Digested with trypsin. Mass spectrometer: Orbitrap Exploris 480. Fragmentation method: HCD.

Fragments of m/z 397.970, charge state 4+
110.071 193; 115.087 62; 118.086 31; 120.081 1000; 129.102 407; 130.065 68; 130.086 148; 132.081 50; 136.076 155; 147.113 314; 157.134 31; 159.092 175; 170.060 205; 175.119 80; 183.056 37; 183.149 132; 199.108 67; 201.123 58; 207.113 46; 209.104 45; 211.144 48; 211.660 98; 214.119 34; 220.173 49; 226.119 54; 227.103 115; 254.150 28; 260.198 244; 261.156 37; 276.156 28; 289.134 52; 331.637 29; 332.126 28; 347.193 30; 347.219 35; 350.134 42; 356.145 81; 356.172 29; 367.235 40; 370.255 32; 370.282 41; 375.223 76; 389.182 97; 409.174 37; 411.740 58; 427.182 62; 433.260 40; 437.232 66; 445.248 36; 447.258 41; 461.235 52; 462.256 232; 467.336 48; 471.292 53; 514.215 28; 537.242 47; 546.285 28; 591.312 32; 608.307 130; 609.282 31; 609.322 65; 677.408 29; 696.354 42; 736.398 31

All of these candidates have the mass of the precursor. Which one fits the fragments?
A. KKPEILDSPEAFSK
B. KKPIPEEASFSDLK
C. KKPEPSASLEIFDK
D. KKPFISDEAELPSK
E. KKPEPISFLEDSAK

B

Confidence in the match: very strong
Fragment assignments:
120.08: immonium F
129.10: b2^2+
130.09: y1-NH3
147.11: y1
183.15: internal-PI-CO
199.11: internal-PE-CO
211.14: internal-PI
227.10: internal-PE
260.20: y2
332.13: internal-FSD-H2O
347.22: b6^2+
350.13: internal-FSD
356.15: internal-PEE
375.22: y3
411.74: b7^2+
427.18: internal-PEEA
447.26: b8^2+
462.26: y4
467.34: b4
514.22: internal-PEEAS
591.31: y5-H2O
609.32: y5
696.35: y6